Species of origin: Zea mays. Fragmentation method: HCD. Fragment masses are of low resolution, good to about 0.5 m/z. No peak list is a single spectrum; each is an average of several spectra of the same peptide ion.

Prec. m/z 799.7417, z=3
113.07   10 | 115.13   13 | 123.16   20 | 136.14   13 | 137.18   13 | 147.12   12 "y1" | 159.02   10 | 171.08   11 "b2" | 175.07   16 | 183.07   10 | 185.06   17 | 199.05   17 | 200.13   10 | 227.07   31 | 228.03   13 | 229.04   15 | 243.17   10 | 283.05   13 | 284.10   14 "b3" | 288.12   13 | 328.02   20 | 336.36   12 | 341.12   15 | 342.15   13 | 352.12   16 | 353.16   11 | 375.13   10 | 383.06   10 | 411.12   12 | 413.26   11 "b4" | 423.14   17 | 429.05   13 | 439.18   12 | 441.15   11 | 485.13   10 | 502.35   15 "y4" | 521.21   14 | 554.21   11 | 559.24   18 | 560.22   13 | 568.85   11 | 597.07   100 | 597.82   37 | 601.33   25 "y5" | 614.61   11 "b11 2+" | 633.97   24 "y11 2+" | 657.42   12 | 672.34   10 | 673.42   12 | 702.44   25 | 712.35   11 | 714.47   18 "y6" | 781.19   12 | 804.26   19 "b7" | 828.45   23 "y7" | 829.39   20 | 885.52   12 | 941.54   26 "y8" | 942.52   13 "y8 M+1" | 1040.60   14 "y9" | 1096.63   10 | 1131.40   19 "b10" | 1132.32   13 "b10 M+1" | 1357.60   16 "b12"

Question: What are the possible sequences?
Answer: IGIEEDM(+15.99)PDDPEVLNIVEILK
Probability correct: 99%
Next best: nothing close

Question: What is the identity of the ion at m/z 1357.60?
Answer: m/z 1357.60 is identified as b12, representing the first 12 residues (IGIEEDMPDDPE), charge 1+.

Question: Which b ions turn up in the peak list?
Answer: b2, b3, b4, b7, b10, b11 and b12.

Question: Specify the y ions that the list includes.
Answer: y1, y4, y5, y6, y7, y8, y9 and y11.